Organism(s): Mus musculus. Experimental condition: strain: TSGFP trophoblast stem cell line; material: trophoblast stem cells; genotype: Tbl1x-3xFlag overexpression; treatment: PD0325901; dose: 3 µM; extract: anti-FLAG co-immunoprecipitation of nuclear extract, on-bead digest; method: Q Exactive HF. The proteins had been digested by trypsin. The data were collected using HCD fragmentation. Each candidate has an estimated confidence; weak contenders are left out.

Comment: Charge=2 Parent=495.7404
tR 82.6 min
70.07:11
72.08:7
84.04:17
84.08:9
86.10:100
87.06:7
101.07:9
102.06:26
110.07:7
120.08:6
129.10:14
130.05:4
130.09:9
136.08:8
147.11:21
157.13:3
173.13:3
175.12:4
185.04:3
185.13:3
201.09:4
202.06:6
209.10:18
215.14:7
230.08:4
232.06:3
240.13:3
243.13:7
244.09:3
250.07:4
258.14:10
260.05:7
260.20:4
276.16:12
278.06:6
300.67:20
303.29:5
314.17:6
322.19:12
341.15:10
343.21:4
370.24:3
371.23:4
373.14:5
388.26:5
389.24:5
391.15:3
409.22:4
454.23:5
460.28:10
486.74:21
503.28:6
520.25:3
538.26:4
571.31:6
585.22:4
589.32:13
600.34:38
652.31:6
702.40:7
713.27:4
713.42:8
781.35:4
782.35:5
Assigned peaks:
* 147.11 = y(1)
* 260.20 = y(2)
* 388.26 = y(3)
* 503.28 = y(4)
* 600.34 = y(5)
* 300.67 = y(5)^2
* 713.42 = y(6)
* 278.06 = b(2)
* 391.15 = b(3)
* 129.10 = y(1)-H2O
* 130.09 = y(1)-NH3
* 370.24 = y(3)-H2O
* 371.23 = y(3)-NH3
* 260.05 = b(2)-H2O
* 373.14 = b(3)-H2O
* 585.22 = b(5)-H2O
* 713.27 = b(6)-H2O
* 101.07 = a(1)
* 250.07 = a(2)
* 486.74 = p-H2O^2
* 244.09 = int(DQ)
* 341.15 = int(PDQ)
* 454.23 = int(LPDQ)
* 70.07 = immonium P
* 84.04 = immonium Q-NH3
* 84.08 = immonium K-NH3
* 86.10 = immonium L/I
Leading candidate: QC[+45.9877]LPDQLK
Confidence: 99%
Mods: methylthio (MMTS) blocking on C2
Formula: C41H71N11O13S2
Theoretical neutral mass: 989.4674 Da
Mass error: -1.2 ppm
Intensity explained: 59%
Bonds covered: 6 of 7
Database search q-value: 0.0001
Protein match: CCR4-NOT transcription complex subunit 9 (Cnot9, Q9JKY0)
Position in protein: 251-258
Protein's organism: Mus musculus
Measured neutral mass: 989.466 Da
Residues the ladder does not order: Q1-C2
Probable co-eluting peptide: AHLSENELEALEK (3+), giving b(2) 209.10, y(2) 276.16, b(3) 322.19, y(3) 389.24, b(4) 409.22, y(4) 460.28, b(5) 538.26, y(5) 589.32, b(6) 652.31, y(6) 702.40, b(7) 781.35